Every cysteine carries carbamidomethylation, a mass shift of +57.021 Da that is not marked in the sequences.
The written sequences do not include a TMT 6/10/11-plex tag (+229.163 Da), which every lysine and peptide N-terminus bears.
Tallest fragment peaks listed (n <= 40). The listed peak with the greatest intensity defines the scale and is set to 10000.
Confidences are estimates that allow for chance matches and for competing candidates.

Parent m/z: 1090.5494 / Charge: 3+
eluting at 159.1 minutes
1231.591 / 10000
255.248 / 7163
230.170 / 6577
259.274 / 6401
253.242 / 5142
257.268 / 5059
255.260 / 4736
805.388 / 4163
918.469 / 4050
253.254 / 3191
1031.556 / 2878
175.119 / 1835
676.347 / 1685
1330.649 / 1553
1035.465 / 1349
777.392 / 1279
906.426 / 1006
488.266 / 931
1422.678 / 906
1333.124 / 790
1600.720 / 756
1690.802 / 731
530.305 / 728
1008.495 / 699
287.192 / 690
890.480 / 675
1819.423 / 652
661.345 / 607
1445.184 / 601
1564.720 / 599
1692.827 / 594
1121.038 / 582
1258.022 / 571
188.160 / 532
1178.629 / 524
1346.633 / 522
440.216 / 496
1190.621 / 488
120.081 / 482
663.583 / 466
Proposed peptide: GSNTSELIFEDCKVPVENMMGALNR
Probability: 99%
Mods: only the fixed ones; Molecular formula: C133[13C]8H231N35[15N]2O45S3; Monoisotopic mass: 3268.6296 Da; Share of listed intensity explained: 51%; Protein match: Isovaleryl-CoA dehydrogenase, mitochondrial (MGAL_10B069098, A0A8B6BRE1); Order not fixed by the main ion series: S2-N3, T4-S5, E10-K13, P15-V16, N18-M19, G21-N24
Fragment assignments:
175.119	y1
530.305	y5
661.345	y6
906.426	y8
1035.465	y9
1231.591	y11
1330.649	y12
287.192	b1
488.266	b3
676.347	b5
805.388	b6
918.469	b7
1031.556	b8
1178.629	b9
1564.720	b12-H2O
777.392	a6
890.480	a7
440.216	int(PVEN)
120.081	immonium F
230.170	intact tag

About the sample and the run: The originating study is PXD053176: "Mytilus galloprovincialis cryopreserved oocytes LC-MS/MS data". Sample from Mytilus galloprovincialis. Sample details: material: oocytes; multiplexed conditions: seawater control, DMSO 1.5 M, ethylene glycol 1.5 M, each cryoprotectant with flash freezing or monitored slow freezing; fraction: 5. The enzyme used for digestion was trypsin. The mass spectrometer used for acquisition was LTQ Orbitrap Elite.